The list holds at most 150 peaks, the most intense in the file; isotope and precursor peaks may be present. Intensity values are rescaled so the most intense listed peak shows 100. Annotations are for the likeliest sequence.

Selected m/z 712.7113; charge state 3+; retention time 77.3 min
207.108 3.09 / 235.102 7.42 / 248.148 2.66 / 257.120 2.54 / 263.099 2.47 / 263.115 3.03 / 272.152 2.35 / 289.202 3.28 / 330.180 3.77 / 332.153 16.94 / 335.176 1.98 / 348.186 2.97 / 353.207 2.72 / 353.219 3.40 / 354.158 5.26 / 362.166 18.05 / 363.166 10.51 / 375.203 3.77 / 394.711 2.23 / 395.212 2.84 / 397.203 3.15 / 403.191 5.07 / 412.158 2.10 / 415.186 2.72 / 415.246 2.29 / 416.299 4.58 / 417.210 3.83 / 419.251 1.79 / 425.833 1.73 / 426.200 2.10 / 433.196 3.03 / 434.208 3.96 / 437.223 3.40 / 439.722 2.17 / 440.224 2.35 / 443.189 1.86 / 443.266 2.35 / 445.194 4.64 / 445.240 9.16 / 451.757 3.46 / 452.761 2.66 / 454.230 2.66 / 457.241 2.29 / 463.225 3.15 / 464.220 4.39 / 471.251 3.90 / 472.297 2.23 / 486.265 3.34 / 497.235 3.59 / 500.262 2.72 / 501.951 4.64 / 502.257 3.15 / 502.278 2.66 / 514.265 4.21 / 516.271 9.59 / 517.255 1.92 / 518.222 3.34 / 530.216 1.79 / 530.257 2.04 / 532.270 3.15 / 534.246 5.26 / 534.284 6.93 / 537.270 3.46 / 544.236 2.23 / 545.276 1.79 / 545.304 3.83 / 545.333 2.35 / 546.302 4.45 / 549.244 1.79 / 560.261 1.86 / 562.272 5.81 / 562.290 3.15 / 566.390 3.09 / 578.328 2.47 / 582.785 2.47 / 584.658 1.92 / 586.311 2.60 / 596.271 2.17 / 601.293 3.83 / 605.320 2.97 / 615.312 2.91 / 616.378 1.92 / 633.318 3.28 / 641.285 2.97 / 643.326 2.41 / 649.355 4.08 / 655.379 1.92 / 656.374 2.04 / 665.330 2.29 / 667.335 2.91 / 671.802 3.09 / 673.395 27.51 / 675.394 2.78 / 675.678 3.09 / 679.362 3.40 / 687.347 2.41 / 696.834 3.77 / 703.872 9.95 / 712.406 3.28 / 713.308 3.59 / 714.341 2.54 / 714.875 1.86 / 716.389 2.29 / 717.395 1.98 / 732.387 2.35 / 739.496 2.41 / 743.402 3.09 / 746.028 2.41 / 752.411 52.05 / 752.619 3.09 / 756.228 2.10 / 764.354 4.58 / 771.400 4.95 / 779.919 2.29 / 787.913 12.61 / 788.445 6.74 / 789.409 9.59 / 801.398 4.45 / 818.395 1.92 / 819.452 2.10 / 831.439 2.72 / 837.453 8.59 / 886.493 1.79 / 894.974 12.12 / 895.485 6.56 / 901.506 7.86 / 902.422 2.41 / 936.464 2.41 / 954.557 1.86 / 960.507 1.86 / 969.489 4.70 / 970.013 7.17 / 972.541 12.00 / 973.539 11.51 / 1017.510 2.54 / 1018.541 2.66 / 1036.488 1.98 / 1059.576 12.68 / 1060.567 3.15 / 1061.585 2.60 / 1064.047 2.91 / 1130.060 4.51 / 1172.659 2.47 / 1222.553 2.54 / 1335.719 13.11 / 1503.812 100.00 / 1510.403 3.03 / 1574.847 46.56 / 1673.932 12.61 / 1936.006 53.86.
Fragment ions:
ion	m/z
y3 +LRK	416.30
y4 +E	545.33
y5 +A	616.38
y6 +G	673.40
y7²⁺ +D	394.71
y8 +L	901.51
y9 +A	972.54
y10 +S	1059.58
y11 +L	1172.66
y12 +Y	1335.72
y13²⁺ +A	703.87
y14 +P	1503.81
y14²⁺	752.41
y15 +A	1574.85
y16 +V	1673.93
y16²⁺	837.45
y17²⁺ +D	894.97
y18 +F	1936.01
b3 +TVF	348.19
b4 +D	463.23
b5 +V	562.29
b6 +A	633.32
b8 +PA	801.40
y6-H2O	655.38
y6-NH3	656.37
y7-NH3	771.40
y11-NH3²⁺	578.33
y14-H2O²⁺	743.40
b3-H2O	330.18
b6-H2O	615.31
FD internal	263.10
PAYL internal	445.24
PAYLS internal	532.27
y9 isotope	973.54
Peptide candidates:
  TVFDVAPAYLSALDGAELRK [near certain]
PTMs: none | Formula: C97H154N24O30 | Error: -6.6 ppm | Bonds covered: 16 of 19 | Precursor neutral mass: 2135.112 Da

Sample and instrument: For digestion, trypsin was used.